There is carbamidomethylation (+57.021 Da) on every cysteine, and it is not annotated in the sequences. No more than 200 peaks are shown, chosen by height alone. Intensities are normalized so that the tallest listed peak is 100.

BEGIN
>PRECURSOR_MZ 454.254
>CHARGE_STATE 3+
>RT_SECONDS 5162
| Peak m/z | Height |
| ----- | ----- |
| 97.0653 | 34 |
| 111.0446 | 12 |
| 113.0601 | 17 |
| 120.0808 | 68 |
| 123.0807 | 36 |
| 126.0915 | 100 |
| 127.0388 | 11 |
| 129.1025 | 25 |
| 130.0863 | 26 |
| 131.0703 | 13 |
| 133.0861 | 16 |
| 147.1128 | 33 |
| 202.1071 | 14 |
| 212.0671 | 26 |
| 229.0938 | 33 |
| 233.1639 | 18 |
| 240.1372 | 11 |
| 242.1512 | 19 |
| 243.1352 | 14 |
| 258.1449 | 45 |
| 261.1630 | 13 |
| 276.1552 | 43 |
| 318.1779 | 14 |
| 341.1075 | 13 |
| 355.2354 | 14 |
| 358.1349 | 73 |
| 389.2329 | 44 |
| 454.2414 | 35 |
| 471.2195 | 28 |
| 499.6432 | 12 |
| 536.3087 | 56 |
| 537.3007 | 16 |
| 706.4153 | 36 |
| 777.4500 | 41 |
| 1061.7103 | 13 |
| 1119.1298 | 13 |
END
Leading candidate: NNELLAK(ac)FLEK (99%)
Elemental formula: C62H101N15O19
Calculated mass: 1359.7398 Da
Explained intensity: 67%
Cleavages seen: 8 of 10
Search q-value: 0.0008
Termini: one end was not made by the enzyme
Marked peaks: immonium F (120.0808) | immonium K(ac)-NH3 (126.0915) | y1-H2O (129.1025) | y1-NH3 (130.0863) | y1 (147.1128) | b2-NH3 (212.0671) | b2 (229.0938) | internal AK(ac) (242.1512) | internal EL (243.1352) | y2-H2O (258.1449) | y2 (276.1552) | b3-NH3 (341.1075) | internal LAK(ac) (355.2354) | b3 (358.1349) | b4 (471.2195) | y4 (536.3087) | y5 (706.4153) | y6 (777.4500)

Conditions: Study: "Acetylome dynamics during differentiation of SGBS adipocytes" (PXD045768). Sampled organism(s): Homo sapiens. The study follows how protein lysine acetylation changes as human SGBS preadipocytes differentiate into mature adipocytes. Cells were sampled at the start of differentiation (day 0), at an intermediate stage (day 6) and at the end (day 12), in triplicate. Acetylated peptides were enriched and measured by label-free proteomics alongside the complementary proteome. The protease here was trypsin. For these measurements the instrument was Q Exactive HF.